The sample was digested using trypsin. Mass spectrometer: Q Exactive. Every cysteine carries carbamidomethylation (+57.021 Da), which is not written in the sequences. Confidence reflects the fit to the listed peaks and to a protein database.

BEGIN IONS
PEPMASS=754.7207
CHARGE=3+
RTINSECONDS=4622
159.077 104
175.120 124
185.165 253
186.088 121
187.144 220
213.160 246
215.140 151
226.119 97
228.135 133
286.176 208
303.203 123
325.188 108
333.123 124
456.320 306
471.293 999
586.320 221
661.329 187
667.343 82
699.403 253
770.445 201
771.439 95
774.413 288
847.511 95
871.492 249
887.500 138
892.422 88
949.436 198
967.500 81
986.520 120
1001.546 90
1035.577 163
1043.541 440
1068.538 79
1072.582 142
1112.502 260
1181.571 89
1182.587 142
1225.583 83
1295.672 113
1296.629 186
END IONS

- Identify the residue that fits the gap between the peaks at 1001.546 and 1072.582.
  The difference is 71.036, which corresponds to alanine (A), residue mass 71.037.

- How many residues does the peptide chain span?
  Length: 23 residues.

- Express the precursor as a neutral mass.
  First m/z − 1.00728, then × 3: 2261.140 Da.

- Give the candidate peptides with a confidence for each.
  GNDKFVILGGAM(+15.99)GDTALDPAGVK
Certainty: confident

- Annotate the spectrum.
  185.165 -> int(VI-28), 186.088 -> int(GGA), 213.160 -> int(VI), 226.119 -> int(PAG), 228.135 -> int(LGG), 286.176 -> y3-17, 303.203 -> y3, 325.188 -> int(PAGV), 333.123 -> int(GGAM(+15.99)), 471.293 -> y5, 586.320 -> y6, 661.329 -> b6, 699.403 -> y7, 770.445 -> y8, 774.413 -> b7, 871.492 -> y9, 887.500 -> b8, 986.520 -> y10, 1001.546 -> b10, 1043.541 -> y11, 1072.582 -> b11

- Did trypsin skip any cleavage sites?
  1, on the C-terminal side of K4.

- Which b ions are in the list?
  b6, b7, b8, b10 and b11.